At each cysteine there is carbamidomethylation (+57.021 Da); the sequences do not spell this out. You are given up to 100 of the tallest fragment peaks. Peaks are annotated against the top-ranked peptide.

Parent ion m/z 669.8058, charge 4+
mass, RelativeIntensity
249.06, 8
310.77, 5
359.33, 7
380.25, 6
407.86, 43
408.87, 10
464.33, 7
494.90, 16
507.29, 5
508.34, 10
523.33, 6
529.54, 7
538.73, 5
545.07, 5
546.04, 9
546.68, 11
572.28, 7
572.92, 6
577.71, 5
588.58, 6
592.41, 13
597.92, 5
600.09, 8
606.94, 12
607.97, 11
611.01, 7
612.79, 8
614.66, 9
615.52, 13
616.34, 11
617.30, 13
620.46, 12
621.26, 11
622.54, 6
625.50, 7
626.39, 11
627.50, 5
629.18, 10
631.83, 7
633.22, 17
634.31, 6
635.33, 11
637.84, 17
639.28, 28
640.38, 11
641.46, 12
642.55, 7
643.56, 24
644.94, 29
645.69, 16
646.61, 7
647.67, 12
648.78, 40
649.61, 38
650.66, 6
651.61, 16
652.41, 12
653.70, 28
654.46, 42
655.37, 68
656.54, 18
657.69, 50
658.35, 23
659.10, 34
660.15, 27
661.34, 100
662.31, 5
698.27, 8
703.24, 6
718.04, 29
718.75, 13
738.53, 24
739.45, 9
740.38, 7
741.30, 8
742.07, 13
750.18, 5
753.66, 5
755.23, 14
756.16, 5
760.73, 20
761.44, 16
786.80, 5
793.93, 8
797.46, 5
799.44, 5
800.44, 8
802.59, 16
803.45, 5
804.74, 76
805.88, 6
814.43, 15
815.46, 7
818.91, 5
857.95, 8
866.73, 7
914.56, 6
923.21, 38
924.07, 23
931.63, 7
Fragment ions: 249.06: b2-NH3, 407.86: y8++, 523.33: y5, 620.46: y6, 738.53: y13++, 802.59: y14++, 804.74: y20+++, 814.43: y8, 815.46: y8 iso1
Potential peptides: {"QHMQYEQQQMQQHHPPPPGHGR": "secure"}
Elemental formula: C113H166N40O33S2 | Theoretical neutral mass: 2675.1982 Da | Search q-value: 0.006

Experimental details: The analysed material came from Chlamydomonas reinhardtii. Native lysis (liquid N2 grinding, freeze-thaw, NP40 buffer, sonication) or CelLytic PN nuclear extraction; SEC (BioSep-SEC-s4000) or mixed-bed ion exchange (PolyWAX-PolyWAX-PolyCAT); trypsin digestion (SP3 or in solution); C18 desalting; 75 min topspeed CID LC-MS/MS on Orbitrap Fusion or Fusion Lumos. Recorded for this sample: run type: fraction series; strain: UTEX 2337 (cell wall-less); material: whole cells; extract: nuclear extract (CelLytic PN kit); method: size exclusion fractionation (BioSep-SEC-s4000), Orbitrap Fusion; fraction: 27. Protease: trypsin. Fragment masses are of low resolution, good to about 0.5 m/z.